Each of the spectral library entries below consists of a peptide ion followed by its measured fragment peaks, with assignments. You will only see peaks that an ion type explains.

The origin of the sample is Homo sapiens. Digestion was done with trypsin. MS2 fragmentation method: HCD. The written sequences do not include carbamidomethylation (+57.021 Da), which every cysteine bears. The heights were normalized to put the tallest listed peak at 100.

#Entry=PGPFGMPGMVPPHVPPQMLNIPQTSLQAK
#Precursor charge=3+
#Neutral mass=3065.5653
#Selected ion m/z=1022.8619
m/e	RelativeIntensity	label
110.072	6	immonium H
120.081	8	immonium F
129.103	5	y_1-H2O
130.087	4	y_1-NH3
147.113	5	y_1
218.150	6	y_2
226.119	4	int. PQ
346.210	5	y_3
371.209	6	a_4
399.203	3	b_4
431.241	11	int. VPPH
456.225	7	b_5
546.326	3	y_5
587.265	23	b_6
651.810	17	b_13²⁺
655.343	4	int. PQTSLQ
681.336	5	int. PPQMLN
701.345	4	b_14²⁺
701.847	5	b_14²⁺ iso1
784.927	4	y_14²⁺
824.948	4	y_15-NH3²⁺
833.454	100	y_15²⁺
872.381	5	b_9
872.483	35	y_8
943.457	3	a_10
971.448	32	b_10
985.572	4	y_9
1048.573	17	y_19²⁺
1098.057	5	b_21²⁺
1099.613	6	y_10
1212.694	4	y_11
1240.664	14	y_23²⁺
1302.613	13	b_13
1373.688	9	a_14
1401.684	32	b_14
1568.849	7	y_14
1665.902	20	y_15
//
Probability correct: 99%

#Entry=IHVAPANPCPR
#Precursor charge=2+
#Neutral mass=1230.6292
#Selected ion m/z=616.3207
m/e	RelativeIntensity	label
110.071	21	immonium H
171.113	5	int. VA
175.119	22	y_1
209.140	12	int. HV-CO
223.155	19	a_2
237.135	15	int. HV
240.134	6	int. APA
251.150	96	b_2
255.145	7	y_2-NH3
272.171	6	y_2
308.172	7	int. HVA
350.219	54	b_3
421.255	8	b_4
512.228	9	y_4-NH3
529.255	10	y_4
559.779	11	y_10²⁺
714.335	6	y_6
794.360	6	y_7-NH3
811.388	90	y_7
882.425	97	y_8
981.493	100	y_9
//
Probability correct: 99%

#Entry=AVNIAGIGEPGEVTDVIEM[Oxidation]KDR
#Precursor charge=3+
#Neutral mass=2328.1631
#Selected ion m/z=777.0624
m/e	RelativeIntensity	label
143.118	51	a_2
171.113	52	b_2
175.119	15	y_1
228.135	41	int. GIG
242.150	9	int. IAG
284.125	39	int. GEP
285.156	100	b_3
299.172	19	int. NIA
370.245	16	a_4
383.193	18	int. PGEV
398.240	14	b_4
599.268	10	int. PGEVTD
694.320	10	y_5
720.872	15	y_13-CH4SO²⁺
721.373	16	y_13-CH4SO²⁺ iso1
743.406	7	y_6-CH4SO
752.870	37	y_13²⁺
753.372	38	y_13²⁺ iso1
807.404	14	y_6
842.474	10	y_7-CH4SO
906.475	13	y_7
957.502	10	y_8-CH4SO
1021.499	12	y_8
1058.550	27	y_9-CH4SO
1122.543	30	y_9
1157.619	12	y_10-CH4SO
1221.617	16	y_10
1343.683	8	y_12-CH4SO
1407.679	10	y_12
1440.734	41	y_13-CH4SO
1504.732	30	y_13
//
Probability correct: 99%

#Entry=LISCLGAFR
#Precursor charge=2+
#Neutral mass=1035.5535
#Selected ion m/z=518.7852
m/e	RelativeIntensity	label
112.087	7	immonium R-NH3
120.081	44	immonium F
133.043	5	immonium C(cam)
158.091	5	y_1-NH3
173.128	9	int. IS-CO
175.119	43	y_1
183.113	3	int. IS-H2O
199.180	93	a_2
201.123	10	int. IS
227.175	22	b_2
242.150	8	int. LGA
248.069	10	int. SC
305.160	4	y_2-NH3
361.153	3	int. ISC
362.184	5	y_6²⁺
450.246	25	y_4
563.328	20	y_5
723.360	10	y_6
810.392	100	y_7
923.475	7	y_8
//
Probability correct: 99%

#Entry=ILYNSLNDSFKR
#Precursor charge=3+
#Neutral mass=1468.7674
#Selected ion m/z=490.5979
m/e	RelativeIntensity	label
120.081	64	immonium F
136.076	100	immonium Y
174.087	6	int. NS-CO
175.120	24	y_1
199.181	80	a_2
202.083	7	int. NS
227.176	25	b_2
278.114	21	int. YN
303.216	5	y_2
315.167	6	int. NSL
347.135	10	int. YNS-H2O
365.147	8	int. YNS
383.697	5	y_6²⁺
483.756	20	y_8²⁺
532.264	10	y_9-NH3²⁺
540.777	17	y_9²⁺
613.307	5	y_10-H2O²⁺
613.798	10	y_10-NH3²⁺
622.308	30	y_10²⁺
652.343	17	y_5
678.850	12	y_11²⁺
749.364	7	y_6-NH3
766.385	42	y_6
879.472	19	y_7
966.503	37	y_8
1063.517	3	y_9-NH3
1080.545	16	y_9
//
Probability correct: 99%

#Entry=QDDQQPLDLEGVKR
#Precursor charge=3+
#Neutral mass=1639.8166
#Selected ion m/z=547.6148
m/e	RelativeIntensity	label
175.119	42	y_1
183.150	27	int. PL-CO
211.144	16	int. PL
226.083	6	b_2-H2O
226.120	10	int. QP
227.067	17	b_2-NH3
244.094	29	b_2
326.171	32	int. PLD
341.109	11	b_3-H2O
342.094	15	b_3-NH3
351.219	11	y_6²⁺
359.120	19	b_3
408.735	20	y_7²⁺
459.305	48	y_4
470.153	17	b_4-NH3
487.183	11	b_4
513.804	100	y_9²⁺
541.614	17	parent-H2O³⁺
568.833	21	y_10-H2O²⁺
569.323	31	y_10-NH3²⁺
588.348	58	y_5
597.225	39	b_5-H2O
598.220	24	b_5-NH3
615.242	18	b_5
633.346	13	y_11-NH3²⁺
701.436	27	y_6
816.456	79	y_7
929.542	14	y_8
1026.599	27	y_9
//
Probability correct: 99%